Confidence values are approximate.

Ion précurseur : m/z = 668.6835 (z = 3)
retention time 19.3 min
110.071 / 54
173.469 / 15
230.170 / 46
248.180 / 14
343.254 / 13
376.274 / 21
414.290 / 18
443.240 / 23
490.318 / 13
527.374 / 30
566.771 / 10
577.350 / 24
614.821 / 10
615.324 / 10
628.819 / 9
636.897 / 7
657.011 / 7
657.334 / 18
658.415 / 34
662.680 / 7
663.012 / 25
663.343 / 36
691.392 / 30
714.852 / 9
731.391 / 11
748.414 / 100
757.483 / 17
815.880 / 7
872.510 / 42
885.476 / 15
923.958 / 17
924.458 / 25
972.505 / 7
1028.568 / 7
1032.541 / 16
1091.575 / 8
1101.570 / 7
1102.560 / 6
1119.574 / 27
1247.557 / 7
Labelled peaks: 376.274 is y1 +K(tmt), 490.318 is y2 +N, 577.350 is y3 +S, 691.392 is y4 +N, 748.414 is y5 +G, 885.476 is y6 +H, 443.240 is y6 2+, 972.505 is y7 +S, 566.771 is y8 2+ +C(cam), 1247.557 is y9 +D, 343.254 is b1 +(tmt)-L, 414.290 is b2 +A, 527.374 is b3 +I, 658.415 is b4 +M, 757.483 is b5 +V, 872.510 is b6 +D, 1032.541 is b7 +C(cam), 1119.574 is b8 +S, 628.819 is b9 2+ +H, 657.334 is b10 2+ +G, 731.391 is y5-NH3, 1101.570 is b8-H2O, 1091.575 is a8, 662.680 is parent-H2O 3+, 663.012 is parent-NH3 3+, 110.071 is imm H, 230.170 is cleaved tag, 663.343 is parent-NH3 3+ iso1
Suggested sequence: (tmt)-LAIMVDC(cam)SHGNSNK(tmt)
Confidence in the match: 0.99
Chemical formula: C78[13C]8H144N22[15N]2O26S2 | Calculated mass: 2003.0334 Da | Precursor error: -2.4 ppm | Share of listed intensity explained: 83% | Bonds covered: 13 of 13 | Protein's organism: Chaetomium thermophilum | Measured neutral mass: 2003.029 Da

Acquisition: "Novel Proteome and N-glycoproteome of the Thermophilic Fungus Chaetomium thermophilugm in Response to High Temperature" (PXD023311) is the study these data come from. Material from Thermochaetoides thermophila was analysed. Proteolysis: trypsin. Precursors were fragmented using HCD; instrument: Q Exactive Plus.